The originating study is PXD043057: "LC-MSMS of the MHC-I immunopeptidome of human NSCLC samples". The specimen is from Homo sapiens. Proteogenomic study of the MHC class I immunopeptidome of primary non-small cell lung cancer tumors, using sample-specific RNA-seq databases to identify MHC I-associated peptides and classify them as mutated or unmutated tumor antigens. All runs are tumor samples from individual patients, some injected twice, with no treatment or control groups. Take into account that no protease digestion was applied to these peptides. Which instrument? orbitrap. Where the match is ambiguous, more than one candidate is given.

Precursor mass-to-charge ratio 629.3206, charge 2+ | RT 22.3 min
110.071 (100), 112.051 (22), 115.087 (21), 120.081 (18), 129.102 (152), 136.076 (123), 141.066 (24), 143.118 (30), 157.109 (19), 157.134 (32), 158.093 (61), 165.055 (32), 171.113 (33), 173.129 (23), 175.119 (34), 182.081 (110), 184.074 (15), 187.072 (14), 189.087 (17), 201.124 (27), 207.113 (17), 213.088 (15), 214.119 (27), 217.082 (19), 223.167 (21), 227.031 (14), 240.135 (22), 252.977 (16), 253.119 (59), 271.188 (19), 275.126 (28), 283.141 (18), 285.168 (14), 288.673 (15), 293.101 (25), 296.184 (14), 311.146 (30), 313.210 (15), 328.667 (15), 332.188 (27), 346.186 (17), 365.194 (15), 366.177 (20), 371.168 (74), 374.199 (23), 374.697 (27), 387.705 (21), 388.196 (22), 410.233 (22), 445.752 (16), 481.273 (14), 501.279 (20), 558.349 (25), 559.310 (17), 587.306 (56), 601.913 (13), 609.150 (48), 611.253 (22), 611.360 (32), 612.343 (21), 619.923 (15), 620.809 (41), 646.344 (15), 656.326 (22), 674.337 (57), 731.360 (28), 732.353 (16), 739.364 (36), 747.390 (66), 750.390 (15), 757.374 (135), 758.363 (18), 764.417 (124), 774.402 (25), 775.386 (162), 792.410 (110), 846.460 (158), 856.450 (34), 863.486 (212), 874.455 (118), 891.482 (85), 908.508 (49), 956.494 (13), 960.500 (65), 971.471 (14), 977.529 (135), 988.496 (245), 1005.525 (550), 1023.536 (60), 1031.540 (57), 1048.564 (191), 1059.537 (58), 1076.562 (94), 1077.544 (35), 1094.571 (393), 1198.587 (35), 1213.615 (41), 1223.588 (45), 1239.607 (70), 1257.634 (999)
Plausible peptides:
1) RRYQSTVNAY - 0.99
PTMs: none
Theoretical neutral mass: 1256.6262 Da
Bonds covered: 6 of 9
Peaks accounted for: 136.076 [immonium Y] | 182.081 [y(1)] | 253.119 [y(2)] | 296.184 [b(2)-NH3] | 313.210 [b(2)] | 346.186 [b(5)++] | 387.705 [b(6)-H2O++] | 388.196 [b(6)-NH3++] | 587.306 [b(4)-NH3] | 620.809 [prec-NH3++] | 674.337 [b(5)-NH3] | 764.417 [a(6)] | 774.402 [b(6)-H2O] | 775.386 [b(6)-NH3] | 792.410 [b(6)] | 863.486 [a(7)] | 874.455 [b(7)-NH3] | 891.482 [b(7)] | 977.529 [a(8)] | 988.496 [b(8)-NH3] | 1005.525 [b(8)] | 1048.564 [a(9)] | 1059.537 [b(9)-NH3] | 1076.562 [b(9)] | 1257.634 [prec]